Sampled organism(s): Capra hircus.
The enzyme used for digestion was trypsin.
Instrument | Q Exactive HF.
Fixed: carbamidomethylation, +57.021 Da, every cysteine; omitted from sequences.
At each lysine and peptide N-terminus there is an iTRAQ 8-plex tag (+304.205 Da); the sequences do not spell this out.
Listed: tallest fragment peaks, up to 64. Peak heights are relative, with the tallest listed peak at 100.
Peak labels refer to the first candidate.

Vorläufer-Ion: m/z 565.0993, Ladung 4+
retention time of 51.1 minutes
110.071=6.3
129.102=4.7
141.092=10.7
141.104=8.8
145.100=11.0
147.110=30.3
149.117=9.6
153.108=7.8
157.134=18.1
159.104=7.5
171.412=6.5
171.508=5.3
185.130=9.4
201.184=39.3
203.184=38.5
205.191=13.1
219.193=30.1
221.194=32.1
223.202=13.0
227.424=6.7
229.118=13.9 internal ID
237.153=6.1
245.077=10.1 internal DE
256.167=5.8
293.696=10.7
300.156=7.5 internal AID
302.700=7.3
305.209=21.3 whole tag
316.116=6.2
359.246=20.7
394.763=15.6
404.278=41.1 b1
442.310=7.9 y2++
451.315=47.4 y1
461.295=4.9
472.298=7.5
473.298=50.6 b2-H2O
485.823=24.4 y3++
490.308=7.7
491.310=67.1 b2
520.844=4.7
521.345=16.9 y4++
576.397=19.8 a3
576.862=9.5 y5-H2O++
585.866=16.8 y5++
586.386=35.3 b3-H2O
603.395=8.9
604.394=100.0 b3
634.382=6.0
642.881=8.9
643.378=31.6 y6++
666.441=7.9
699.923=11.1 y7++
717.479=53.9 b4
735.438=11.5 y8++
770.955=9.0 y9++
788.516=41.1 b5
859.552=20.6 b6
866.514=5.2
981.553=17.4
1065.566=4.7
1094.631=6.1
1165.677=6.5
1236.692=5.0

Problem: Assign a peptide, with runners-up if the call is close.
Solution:
1. VSILAAIDEASKK (0.99)

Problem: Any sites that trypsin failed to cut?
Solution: missed=1; after K12.

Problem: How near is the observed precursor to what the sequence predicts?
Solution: The calculated m/z is 565.1028, so the error is -6.2 ppm.

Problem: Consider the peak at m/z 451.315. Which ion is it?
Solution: The m/z 451.315 peak is y1, meaning the last residue (K), charge 1+.

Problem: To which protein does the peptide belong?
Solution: Apolipoprotein A-I (APOA1, P15497, Bos taurus), residues 249 to 261 (other genes whose proteins hold it: 2).